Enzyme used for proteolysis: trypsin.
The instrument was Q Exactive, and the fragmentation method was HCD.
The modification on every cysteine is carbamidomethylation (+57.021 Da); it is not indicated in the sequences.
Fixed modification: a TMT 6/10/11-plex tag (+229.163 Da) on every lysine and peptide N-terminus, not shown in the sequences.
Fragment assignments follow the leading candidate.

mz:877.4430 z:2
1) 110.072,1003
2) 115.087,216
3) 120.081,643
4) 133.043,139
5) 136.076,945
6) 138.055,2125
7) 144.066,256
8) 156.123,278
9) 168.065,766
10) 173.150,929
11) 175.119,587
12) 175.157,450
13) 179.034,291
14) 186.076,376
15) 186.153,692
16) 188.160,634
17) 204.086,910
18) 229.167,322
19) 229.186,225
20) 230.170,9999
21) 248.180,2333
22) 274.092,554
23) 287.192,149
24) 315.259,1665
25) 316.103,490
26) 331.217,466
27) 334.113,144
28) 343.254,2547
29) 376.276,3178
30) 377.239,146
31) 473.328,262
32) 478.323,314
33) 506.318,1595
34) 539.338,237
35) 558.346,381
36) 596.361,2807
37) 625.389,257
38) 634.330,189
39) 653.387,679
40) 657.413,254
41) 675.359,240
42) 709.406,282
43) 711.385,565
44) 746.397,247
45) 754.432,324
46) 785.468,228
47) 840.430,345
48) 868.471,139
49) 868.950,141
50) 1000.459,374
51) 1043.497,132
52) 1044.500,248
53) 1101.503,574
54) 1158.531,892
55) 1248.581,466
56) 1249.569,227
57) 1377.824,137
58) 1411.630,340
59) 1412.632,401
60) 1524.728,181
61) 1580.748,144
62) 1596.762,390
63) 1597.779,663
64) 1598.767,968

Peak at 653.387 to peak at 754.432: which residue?
The difference is 101.045, which corresponds to threonine (T), residue mass 101.048.

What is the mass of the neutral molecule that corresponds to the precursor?
Result 1752.871 Da; calc: (m/z − 1.00728) × 2.

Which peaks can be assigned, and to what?
376.276,y1 +K
539.338,y2 +Y
596.361,y3 +G
711.385,y4 +D
840.430,y5 +E
1000.459,y6 +C
1101.503,y7 +T
1248.581,y8 +F
1411.630,y9 +Y
343.254,b1 +L
506.318,b2 +Y
653.387,b3 +F
754.432,b4 +T
1043.497,b6 +CE
1158.531,b7 +D
315.259,a1
478.323,a2
625.389,a3
120.081,imm F
133.043,imm C(cam)
136.076,imm Y
230.170,tag ion
1412.632,y9 isotope

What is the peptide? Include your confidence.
{"LYFTCEDGYK": "confident"}

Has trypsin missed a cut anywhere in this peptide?
No missed cleavages.

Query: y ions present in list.
y1, y2, y3, y4, y5, y6, y7, y8 and y9.

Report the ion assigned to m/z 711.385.
m/z 711.385 is due to y4, that is, the last 4 residues (DGYK), charge 1+.